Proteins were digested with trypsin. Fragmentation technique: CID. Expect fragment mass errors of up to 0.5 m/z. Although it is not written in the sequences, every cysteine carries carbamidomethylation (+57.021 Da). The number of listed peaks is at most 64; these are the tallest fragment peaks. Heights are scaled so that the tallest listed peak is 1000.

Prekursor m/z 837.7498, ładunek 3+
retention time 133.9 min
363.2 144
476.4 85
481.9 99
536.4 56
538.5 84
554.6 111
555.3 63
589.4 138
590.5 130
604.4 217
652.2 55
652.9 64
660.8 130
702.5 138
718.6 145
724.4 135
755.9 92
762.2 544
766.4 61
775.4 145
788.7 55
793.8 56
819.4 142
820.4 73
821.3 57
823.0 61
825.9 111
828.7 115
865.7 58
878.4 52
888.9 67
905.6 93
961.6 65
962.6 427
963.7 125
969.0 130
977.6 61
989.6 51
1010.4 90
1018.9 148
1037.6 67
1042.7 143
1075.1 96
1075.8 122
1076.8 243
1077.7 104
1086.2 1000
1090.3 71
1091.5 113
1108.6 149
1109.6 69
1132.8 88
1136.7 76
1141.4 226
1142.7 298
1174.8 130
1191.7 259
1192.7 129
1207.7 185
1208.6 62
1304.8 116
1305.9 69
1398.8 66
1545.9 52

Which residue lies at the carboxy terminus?
That is lysine (K).

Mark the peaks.
y3 at 363.2, y4 at 476.4, y5 at 589.4, y6 at 702.5, y7 at 865.7, y8 at 962.6, y8 2+ at 481.9, y9 at 1076.8, y10 at 1191.7, y11 at 1304.8, y11 2+ at 652.9, y17 2+ at 989.6, y20 2+ at 1141.4, b9 at 1037.6, b10 at 1108.6, b11 at 1207.7, b11 2+ at 604.4, b12 2+ at 660.8, b13 2+ at 718.6, b14 2+ at 775.4, b16 2+ at 905.6, b18 2+ at 1018.9, b19 2+ at 1075.1, b10-NH3 at 1091.5, b14-H2O 2+ at 766.4, y8 13C at 963.7, y9 13C at 1077.7, b10 13C at 1109.6, y10 13C at 1192.7, b11 13C at 1208.6, y11 13C at 1305.9

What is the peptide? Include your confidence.
MVTDSDKMEAVLDNPYILITDK - 0.99

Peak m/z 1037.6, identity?
At m/z 1037.6 the ion is b9, which denotes the first 9 residues (MVTDSDKME), charge 1+.